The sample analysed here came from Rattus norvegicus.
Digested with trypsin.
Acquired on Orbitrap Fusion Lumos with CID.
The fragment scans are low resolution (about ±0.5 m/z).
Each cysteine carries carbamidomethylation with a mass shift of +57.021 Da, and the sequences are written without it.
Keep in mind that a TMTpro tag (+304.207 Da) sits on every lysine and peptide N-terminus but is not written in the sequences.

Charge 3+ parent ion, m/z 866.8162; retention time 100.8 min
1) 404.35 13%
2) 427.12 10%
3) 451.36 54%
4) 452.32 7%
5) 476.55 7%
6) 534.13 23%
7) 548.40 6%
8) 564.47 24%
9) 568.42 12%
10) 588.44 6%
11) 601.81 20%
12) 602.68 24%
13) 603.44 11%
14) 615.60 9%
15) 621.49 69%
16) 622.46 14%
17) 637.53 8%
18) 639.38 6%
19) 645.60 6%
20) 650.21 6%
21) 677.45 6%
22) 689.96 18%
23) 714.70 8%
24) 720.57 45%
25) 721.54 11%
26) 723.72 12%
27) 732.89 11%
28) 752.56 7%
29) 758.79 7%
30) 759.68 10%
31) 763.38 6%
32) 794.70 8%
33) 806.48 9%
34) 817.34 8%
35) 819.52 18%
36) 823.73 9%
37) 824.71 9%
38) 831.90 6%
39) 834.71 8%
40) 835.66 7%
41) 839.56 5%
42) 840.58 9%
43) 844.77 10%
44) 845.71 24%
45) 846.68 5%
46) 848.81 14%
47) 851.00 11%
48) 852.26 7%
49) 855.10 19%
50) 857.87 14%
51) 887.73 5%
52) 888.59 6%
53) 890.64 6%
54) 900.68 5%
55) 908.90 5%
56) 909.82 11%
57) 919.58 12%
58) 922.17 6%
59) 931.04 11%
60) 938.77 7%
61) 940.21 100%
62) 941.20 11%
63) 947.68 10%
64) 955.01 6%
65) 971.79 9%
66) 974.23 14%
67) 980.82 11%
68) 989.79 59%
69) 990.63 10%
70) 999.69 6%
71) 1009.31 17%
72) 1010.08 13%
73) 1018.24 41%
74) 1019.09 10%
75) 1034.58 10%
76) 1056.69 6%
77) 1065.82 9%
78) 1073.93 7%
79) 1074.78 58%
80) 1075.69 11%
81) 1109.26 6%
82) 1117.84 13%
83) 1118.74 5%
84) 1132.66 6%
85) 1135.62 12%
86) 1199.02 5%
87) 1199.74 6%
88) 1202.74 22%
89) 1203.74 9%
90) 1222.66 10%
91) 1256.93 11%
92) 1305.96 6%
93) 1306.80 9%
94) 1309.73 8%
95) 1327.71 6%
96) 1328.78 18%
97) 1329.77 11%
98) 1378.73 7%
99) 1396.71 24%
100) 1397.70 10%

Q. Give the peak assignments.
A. 451.36 y1 +K, 564.47 y2 +L, 621.49 y3 +G, 720.57 y4 +V, 819.52 y5 +V, 947.68 y6 +Q, 1202.74 y9 +PSA, 601.81 y9^2+, 645.60 y10^2+ +S, 840.58 y14^2+, 677.45 b3 +QLM, 806.48 b4 +E, 919.58 b5 +L, 1034.58 b6 +D, 1135.62 b7 +T, 1222.66 b8 +S, 1309.73 b9 +S, 1396.71 b10 +S, 890.64 b14^2+, 940.21 b15^2+ +V, 989.79 b16^2+ +V, 1018.24 b17^2+ +G, 1074.78 b18^2+ +L, 1378.73 b10-18, 689.96 b10-18^2+, 931.04 b15-18^2+, 1065.82 b18-18^2+, 452.32 y1 iso1, 622.46 y3 iso1, 721.54 y4 iso1, 1203.74 y9 iso1, 1397.70 b10 iso1

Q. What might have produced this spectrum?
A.
1. QLMELDTSSSPSAQVVGLK (99%)

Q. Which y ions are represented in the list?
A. y1, y2, y3, y4, y5, y6, y9, y10 and y14.

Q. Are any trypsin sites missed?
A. Missed cleavages: none.

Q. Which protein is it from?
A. Oxysterol-binding protein (Osbpl3, D3ZHZ3), residues 362 to 380.

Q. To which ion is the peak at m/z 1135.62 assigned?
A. m/z 1135.62: b7, the first 7 residues (QLMELDT), charge 1+.